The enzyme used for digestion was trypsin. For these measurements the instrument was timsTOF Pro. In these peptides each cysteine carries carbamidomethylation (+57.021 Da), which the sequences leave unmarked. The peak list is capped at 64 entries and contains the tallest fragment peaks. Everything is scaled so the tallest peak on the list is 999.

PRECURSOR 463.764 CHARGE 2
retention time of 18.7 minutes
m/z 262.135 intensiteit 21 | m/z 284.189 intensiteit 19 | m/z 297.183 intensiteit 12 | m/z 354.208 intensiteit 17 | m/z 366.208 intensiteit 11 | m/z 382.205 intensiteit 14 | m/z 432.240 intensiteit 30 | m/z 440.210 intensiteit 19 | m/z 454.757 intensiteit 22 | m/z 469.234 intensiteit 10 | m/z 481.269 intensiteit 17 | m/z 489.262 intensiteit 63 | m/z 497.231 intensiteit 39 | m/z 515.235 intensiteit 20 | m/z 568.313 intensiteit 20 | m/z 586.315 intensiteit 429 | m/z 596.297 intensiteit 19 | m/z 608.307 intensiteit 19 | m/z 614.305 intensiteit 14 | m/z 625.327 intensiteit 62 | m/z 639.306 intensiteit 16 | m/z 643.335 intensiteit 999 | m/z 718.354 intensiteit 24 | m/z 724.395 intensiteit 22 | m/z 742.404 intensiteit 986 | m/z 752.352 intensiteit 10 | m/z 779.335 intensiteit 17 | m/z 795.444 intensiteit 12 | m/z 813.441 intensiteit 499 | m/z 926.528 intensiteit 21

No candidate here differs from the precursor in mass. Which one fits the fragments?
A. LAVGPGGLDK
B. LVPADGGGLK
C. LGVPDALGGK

Answer: A
The b and y ion matches total 7 for A, 1 for B and 1 for C.

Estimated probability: 99%
Assignments:
ion	m/z
y2	262.135
y4	432.240
int(PGGLD)	440.210
p-18^2+	454.757
y5	489.262
y6	586.315
y7-18	625.327
y7	643.335
y8-18	724.395
y8	742.404
y9	813.441
p	926.528